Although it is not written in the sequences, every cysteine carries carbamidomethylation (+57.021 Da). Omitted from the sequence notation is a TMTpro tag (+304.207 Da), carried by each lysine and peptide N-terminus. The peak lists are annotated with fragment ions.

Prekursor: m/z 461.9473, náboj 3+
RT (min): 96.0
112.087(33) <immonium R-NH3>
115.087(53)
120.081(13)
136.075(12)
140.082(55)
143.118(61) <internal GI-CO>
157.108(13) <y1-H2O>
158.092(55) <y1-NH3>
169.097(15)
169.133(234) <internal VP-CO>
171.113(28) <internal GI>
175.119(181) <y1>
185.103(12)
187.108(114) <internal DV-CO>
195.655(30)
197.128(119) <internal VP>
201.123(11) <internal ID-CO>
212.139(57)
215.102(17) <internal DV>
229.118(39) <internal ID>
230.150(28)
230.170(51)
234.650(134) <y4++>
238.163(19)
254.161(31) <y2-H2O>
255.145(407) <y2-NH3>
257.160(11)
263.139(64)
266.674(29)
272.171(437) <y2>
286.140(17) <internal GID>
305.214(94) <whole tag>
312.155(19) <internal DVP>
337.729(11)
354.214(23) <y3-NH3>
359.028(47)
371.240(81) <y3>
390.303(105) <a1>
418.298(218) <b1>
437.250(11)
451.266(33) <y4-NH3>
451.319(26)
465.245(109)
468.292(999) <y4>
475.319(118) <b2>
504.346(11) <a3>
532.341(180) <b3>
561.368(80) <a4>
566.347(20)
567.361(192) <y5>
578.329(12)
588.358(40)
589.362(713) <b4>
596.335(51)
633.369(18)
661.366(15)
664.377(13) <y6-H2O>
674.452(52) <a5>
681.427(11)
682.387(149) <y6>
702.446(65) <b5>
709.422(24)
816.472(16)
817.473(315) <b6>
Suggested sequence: IGGGIDVPVPR (confidence 0.99)
Modified residues: only the fixed ones | Calculated mass: 1382.8206 Da | Precursor mass error: -0.4 ppm | Explained intensity: 86% | Bonds covered: 10 of 10 | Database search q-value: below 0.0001 | Observed mass: 1382.820 Da | Order not fixed by the main ion series: none

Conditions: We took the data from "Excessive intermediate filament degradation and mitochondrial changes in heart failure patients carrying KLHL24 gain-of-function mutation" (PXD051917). The sample was prepared from Homo sapiens. Protease for the digest: trypsin. Fragmentation: HCD; instrument: Orbitrap Exploris 480.